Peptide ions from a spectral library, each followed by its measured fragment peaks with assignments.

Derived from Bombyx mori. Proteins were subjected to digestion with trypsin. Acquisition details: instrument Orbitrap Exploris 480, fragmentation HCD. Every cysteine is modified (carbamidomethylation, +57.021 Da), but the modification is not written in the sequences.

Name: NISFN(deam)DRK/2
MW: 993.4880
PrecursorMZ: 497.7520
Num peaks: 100
104.053 6
110.072 20
112.087 4 imm. R-17
115.087 4
116.071 4
120.081 37 imm. F
127.087 5
129.103 100 y1-18
130.051 3
130.066 7
130.087 16 y1-17
132.081 9
136.076 33
141.103 10
143.118 11
147.113 32 y1
155.082 7
155.118 20
157.096 3
157.134 4
158.093 5
159.092 67
165.103 6
167.081 5
169.098 4
169.134 6
170.061 33
173.129 9
175.120 31
181.062 5
183.113 14
186.124 4
187.087 12
187.109 4
187.145 4
197.129 5
200.140 91 a2
201.123 3
203.122 7
204.114 21
207.114 11
209.128 3
212.104 4
215.118 7
226.155 27
228.135 17 b2
234.146 3
235.109 4
244.166 62
256.128 6
275.208 5
277.118 4
290.147 10
297.156 4 b3-18
298.118 16
303.215 9 y2
315.144 7
343.145 3
369.216 7
372.262 4
384.185 4 y6^2
405.176 4
418.242 33 y3
426.212 4
454.280 6
469.319 4
515.261 5 y4-18
516.294 4
518.281 5
533.269 21 y4
552.240 3
556.177 5
566.254 4
580.832 4
589.340 33
624.375 4
639.275 14
644.856 7
647.303 4
677.355 4
680.339 15 y5
690.387 4
701.358 9
707.327 5
717.315 4
719.342 10
720.358 3
749.359 7 y6-18
761.383 7
765.359 6
767.371 65 y6
778.421 14
806.419 14
823.447 14
832.410 6
840.417 4
890.436 6
897.436 12
917.468 5
934.511 51
Confidence: almost certain

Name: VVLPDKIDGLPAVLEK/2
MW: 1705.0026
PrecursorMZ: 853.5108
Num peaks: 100
154.981 2
169.098 9 internal-PA
171.150 55 a2
183.150 4 internal-LP-28
185.093 3 internal-PD-28
185.165 3 internal-VL-28
199.145 100 b2
211.145 3 internal-LP
213.088 10 internal-PD
213.160 3 internal-VL
215.139 2 internal-LE-28
226.120 3
230.114 2
240.135 5
240.171 2
243.135 3 internal-LE
244.130 7 internal-DK
258.145 17 y2-18
267.207 3
268.166 11 internal-GLP
276.156 19 y2
286.141 2 internal-IDG
312.229 12 b3
323.173 4
326.172 4 internal-LPD
339.205 2 internal-GLPA
341.183 32 internal-PDK
357.215 2 internal-DKI
381.250 5 internal-LPAV
385.209 2
389.241 27 y3
436.257 4
438.273 2
454.268 21 internal-LPDK
488.309 9 y4
503.783 2
510.294 6 internal-PAVLE
525.814 2 b10^2
527.320 3
546.332 2
553.303 4
559.349 2 y5
560.333 3
567.351 4
569.295 9 internal-PDKID
574.342 3 b11^2
591.860 12 y11^2
609.860 3 b12^2
626.316 3 internal-PDKIDG
638.391 3 y6-18
642.346 2
649.375 5 y12^2
656.400 54 y6
666.388 4
682.380 3
688.895 5 y13-18^2
697.900 65 y13^2
711.407 4
721.399 3
739.401 39
745.437 3 y14-18^2
747.483 2 b7-18
754.443 32 y14^2
765.491 5 b7
769.485 4 y7
794.478 3
795.434 2
803.978 2 y15^2
825.497 2
826.506 26 y8
834.496 2
836.455 3
844.511 2 precursor-18^2
880.519 5 b8
907.491 12
937.539 2 b9
941.533 44 y9
978.566 3
1006.560 20
1020.575 6
1022.614 3
1036.604 2 y10-18
1050.623 14 b10
1054.618 31 y10
1091.646 3
1119.645 16
1182.714 10 y11
1218.715 9 b12
1232.729 3
1248.689 8
1266.694 2
1289.782 2 a13
1297.740 9 y12
1317.783 7 b13
1361.765 2
1376.785 4 y13-18
1394.794 60 y13
1430.866 2 b14
1507.875 6 y14
1559.906 2 b15
Confidence: almost certain

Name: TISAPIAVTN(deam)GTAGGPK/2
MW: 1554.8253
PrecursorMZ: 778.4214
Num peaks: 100
159.077 3 internal-SA
159.092 3
169.098 5 internal-AP
171.113 5 internal-AV
173.129 3 internal-IS-28
175.120 9
183.114 3 internal-IS-18
183.150 43 internal-PI-28
187.145 100 a2
199.108 2
201.124 3 internal-IS
211.145 24 internal-PI
215.140 50 b2
226.120 3
226.156 3 y2-18
227.103 2
240.135 7
244.166 8 y2
249.161 8
256.130 6 internal-SAP
258.146 5
261.160 3
272.163 2 internal-ISA
277.155 3
282.113 5
282.147 2
282.182 35 internal-API
284.161 38 b3-18
301.188 12 y3
302.171 21 b3
325.225 2
327.205 4
341.221 2
351.204 3
353.216 2
353.263 7
355.199 20 b4-18
358.211 12 y4
360.200 2
365.220 3
369.214 3 internal-ISAP
373.210 5 b4
376.153 3
381.253 10 internal-PIAV
395.193 2
420.226 2
422.240 5
429.248 8 y5
434.239 3
440.250 4
447.185 4
448.191 6
452.251 2 b5-18
464.290 3
466.240 2
467.249 3
482.296 4 internal-PIAVT
523.288 2
530.297 6 y6
531.282 3
565.331 3 b6-18
583.321 3 y13-18^2
587.317 46 y7
592.323 19 y13^2
592.817 11
636.370 3 b7-18
656.337 3
684.333 2 y8-18
685.326 2 y8-17
702.344 44 y8
714.367 3
749.370 3
757.372 4
760.381 10
769.879 3
770.390 2
771.315 2
785.385 4 y9-18
803.392 84 y9
862.454 2
884.419 6
902.459 47 y10
919.468 9
921.445 3
922.462 2
955.485 5 y11-18
973.498 74 y11
1033.510 3
1050.490 3
1057.528 2
1086.586 17 y12
1144.575 2
1165.632 8 y13-18
1166.613 4 y13-17
1183.636 82 y13
1185.578 5
1254.673 5 y14
1280.558 4
1323.695 2 y15-18
1341.708 19 y15
Confidence: almost certain

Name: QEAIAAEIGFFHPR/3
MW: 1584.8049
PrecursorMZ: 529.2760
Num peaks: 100
155.082 9
157.134 18
158.093 4 y1-17
159.092 13
163.051 23
173.093 5
175.119 31 y1
177.103 9
181.097 8
181.133 7
183.113 5
183.149 8
185.129 12
195.076 6
197.129 10
199.181 100
201.088 13
201.124 45
207.114 6
209.093 5
211.144 5
212.103 5
213.087 9
215.140 39
223.109 9
225.123 10
226.120 8
227.176 65
229.120 9
229.153 9
230.115 9 a2
240.098 7 b2-18
241.082 7 b2-17
243.134 22
244.133 11
247.144 5
248.161 9
255.144 6 y2-17
256.168 5 internal-AIA
258.110 9 b2
261.156 23
272.126 15 internal-AAE
272.173 35 y2
275.208 8
278.154 8
289.163 5
310.120 6
311.136 10 b3-18
312.119 6 b3-17
313.196 5
326.171 9
329.143 10 b3
340.260 5
344.184 8
374.241 10
380.699 7 y6^2
382.178 5
397.210 9
409.232 17 y3
424.218 6 b4-18
425.207 7 b4-17
437.241 5 y7^2
439.256 8
453.216 5
454.217 5
457.271 8
475.289 17
495.258 12 b5-18
496.250 5
520.781 11
556.301 25 y4
566.293 14 b6-18
586.321 5
604.332 16
618.349 9
619.358 31
620.371 7
660.382 8
695.336 17 b7-18
703.369 16 y5
717.417 30
743.367 6 y6-17
760.391 84 y6
766.427 25
813.474 5
814.463 10
815.462 10
830.499 33
831.504 34
850.522 7
865.442 5 b9-18
873.474 26 y7
878.504 9
903.418 5
929.491 22
943.603 7
944.572 8
1002.522 8 y8
1073.553 6 y9
1144.594 7 y10
Confidence: almost certain